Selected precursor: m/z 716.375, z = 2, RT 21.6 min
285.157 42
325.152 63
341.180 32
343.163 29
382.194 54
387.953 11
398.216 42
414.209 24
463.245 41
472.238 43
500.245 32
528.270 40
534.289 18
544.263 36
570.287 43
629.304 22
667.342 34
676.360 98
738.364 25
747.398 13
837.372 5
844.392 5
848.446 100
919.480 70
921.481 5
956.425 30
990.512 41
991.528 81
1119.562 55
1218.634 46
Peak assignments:
463.245 y5
534.289 y6 +A
676.360 y8 +AA
747.398 y9 +A
848.446 y10 +T
919.480 y11 +A
990.512 y12 +A
1119.562 y13 +E
1218.634 y14 +V
667.342 b8-H2O
738.364 b9-H2O
285.157 int. AAAA
Best candidate: AAAVEAATAAAASSAAK
Chance of being right: 0.99
Alternatives: -
Modifications: none; Formula: C59H102N18O23; Bond coverage: 9 of 16; Observed mass: 1430.735 Da; Residues the ladder does not order: S13-K17

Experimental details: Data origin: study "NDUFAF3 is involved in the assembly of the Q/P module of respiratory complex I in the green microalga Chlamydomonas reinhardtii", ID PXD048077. This one is from Chlamydomonas reinhardtii. The digestion used trypsin. Acquisition was done on Q Exactive.